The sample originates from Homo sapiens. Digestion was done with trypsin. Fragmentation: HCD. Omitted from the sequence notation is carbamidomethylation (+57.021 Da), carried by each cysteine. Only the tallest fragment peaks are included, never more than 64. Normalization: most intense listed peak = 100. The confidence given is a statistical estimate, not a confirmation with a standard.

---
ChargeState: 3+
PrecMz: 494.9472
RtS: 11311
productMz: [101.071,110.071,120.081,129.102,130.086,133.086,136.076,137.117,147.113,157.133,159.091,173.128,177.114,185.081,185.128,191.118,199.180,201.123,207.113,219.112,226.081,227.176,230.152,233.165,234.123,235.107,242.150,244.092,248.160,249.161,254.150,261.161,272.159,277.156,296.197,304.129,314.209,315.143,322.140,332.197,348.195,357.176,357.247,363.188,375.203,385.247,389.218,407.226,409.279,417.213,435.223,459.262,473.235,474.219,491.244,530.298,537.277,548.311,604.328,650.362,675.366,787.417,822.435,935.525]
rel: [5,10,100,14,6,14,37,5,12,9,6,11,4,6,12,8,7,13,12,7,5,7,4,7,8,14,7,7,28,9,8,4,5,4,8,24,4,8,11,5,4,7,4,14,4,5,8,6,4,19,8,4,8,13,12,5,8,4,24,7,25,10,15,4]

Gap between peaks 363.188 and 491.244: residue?
Measured gap 128.056 versus residue mass 128.059: a match to glutamine (Q).

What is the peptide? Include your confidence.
{"YASIILFALQDTK": "firm"}

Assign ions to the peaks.
147.113 (y1) | 248.160 (y2) | 363.188 (y3) | 491.244 (y4) | 604.328 (y5) | 675.366 (y6) | 822.435 (y7) | 935.525 (y8) | 235.107 (b2) | 322.140 (b3) | 435.223 (b4) | 548.311 (b5) | 129.102 (y1-H2O) | 130.086 (y1-NH3) | 230.152 (y2-H2O) | 473.235 (y4-H2O) | 474.219 (y4-NH3) | 459.262 (y8-H2O++) | 304.129 (b3-H2O) | 417.213 (b4-H2O) | 530.298 (b5-H2O) | 207.113 (a2) | 407.226 (a4) | 157.133 (int(AL-CO)) | 173.128 (int(SI-CO)) | 185.128 (int(AL)) | 191.118 (int(FA-CO)) | 199.180 (int(II-CO)) | 201.123 (int(SI)) | 219.112 (int(FA)) | 227.176 (int(II)) | 233.165 (int(LF-CO)) | 242.150 (int(LQ)) | 244.092 (int(QD)) | 254.150 (int(ASI-H2O)) | 261.161 (int(LF)) | 272.159 (int(ASI)) | 296.197 (int(SII-H2O)) | 314.209 (int(SII)) | 332.197 (int(LFA)) | 357.176 (int(LQD)) | 385.247 (int(ASII)) | 101.071 (Imm-Q) | 120.081 (Imm-F) | 136.076 (Imm-Y)